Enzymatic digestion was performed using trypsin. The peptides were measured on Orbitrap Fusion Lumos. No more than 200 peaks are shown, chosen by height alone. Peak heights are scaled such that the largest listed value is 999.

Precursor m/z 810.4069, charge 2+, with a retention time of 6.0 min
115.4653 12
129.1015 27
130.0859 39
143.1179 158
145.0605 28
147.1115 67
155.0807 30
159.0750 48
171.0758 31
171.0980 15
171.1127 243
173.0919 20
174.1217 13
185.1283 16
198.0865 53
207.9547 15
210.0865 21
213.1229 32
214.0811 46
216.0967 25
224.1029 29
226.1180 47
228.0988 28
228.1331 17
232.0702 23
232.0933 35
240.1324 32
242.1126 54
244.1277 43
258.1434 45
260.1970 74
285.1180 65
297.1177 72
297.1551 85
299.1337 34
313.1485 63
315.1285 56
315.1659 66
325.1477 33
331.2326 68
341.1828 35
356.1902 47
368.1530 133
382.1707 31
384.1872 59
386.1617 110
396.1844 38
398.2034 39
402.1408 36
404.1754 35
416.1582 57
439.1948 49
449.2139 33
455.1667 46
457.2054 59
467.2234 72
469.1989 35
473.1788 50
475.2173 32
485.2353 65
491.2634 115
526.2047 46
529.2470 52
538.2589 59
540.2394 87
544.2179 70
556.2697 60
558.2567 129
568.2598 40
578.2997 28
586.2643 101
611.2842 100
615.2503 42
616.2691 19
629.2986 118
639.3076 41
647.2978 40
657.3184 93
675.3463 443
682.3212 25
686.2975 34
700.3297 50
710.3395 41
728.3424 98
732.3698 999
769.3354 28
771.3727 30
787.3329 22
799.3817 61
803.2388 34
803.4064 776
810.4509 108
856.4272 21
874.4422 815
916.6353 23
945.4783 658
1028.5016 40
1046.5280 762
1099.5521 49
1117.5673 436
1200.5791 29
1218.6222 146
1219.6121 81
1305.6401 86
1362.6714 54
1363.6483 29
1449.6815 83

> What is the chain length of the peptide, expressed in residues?
18 residues long.

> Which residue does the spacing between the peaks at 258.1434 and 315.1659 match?
The spacing of 57.0225 matches glycine (G), whose residue mass is 57.0215.

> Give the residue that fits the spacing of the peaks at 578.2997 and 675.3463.
They sit 97.0466 apart, and that matches proline (P) (residue mass 97.0528).

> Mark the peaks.
147.1115: y1, 260.1970: y2, 331.2326: y3, 491.2634: y4, 578.2997: y5, 675.3463: y6, 732.3698: y7, 803.4064: y8, 874.4422: y9, 1046.5280: y11, 1117.5673: y12, 1218.6222: y13, 1305.6401: y14, 1362.6714: y15, 1449.6815: y16, 171.1127: b2, 258.1434: b3, 315.1659: b4, 129.1015: y1-H2O, 130.0859: y1-NH3, 856.4272: y9-H2O, 1099.5521: y12-H2O, 240.1324: b3-H2O, 297.1551: b4-H2O, 384.1872: b5-H2O, 485.2353: b6-H2O, 556.2697: b7-H2O, 657.3184: b8-H2O, 799.3817: b10-H2O, 143.1179: a2, 145.0605: internal SG, 155.0807: internal GP, 159.0750: internal AS, 173.0919: internal TA, 185.1283: internal AL, 198.0865: internal ASG-H2O, 214.0811: internal SGS-H2O, 216.0967: internal ASG, 224.1029: internal GPS-H2O, 226.1180: internal AGP, 232.0933: internal SGS, 242.1126: internal GPS, 244.1277: internal ATA, 313.1485: internal AGPS, 402.1408: internal GPSC[+57.0215], 416.1582: internal PSC[+57.0215]A, 529.2470: internal PSC[+57.0215]AL

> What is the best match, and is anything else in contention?
1. VASGSTATAAAGPSC[+57.0215]ALK 99%

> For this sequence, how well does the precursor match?
Error in ppm: +0.5 (calculated m/z 810.4065).

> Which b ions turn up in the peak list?
b2, b3 and b4.

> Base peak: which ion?
Identity of m/z 732.3698: y7 - the last 7 residues (GPSCALK), charge 1+.

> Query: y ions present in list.
y1, y2, y3, y4, y5, y6, y7, y8, y9, y11, y12, y13, y14, y15 and y16.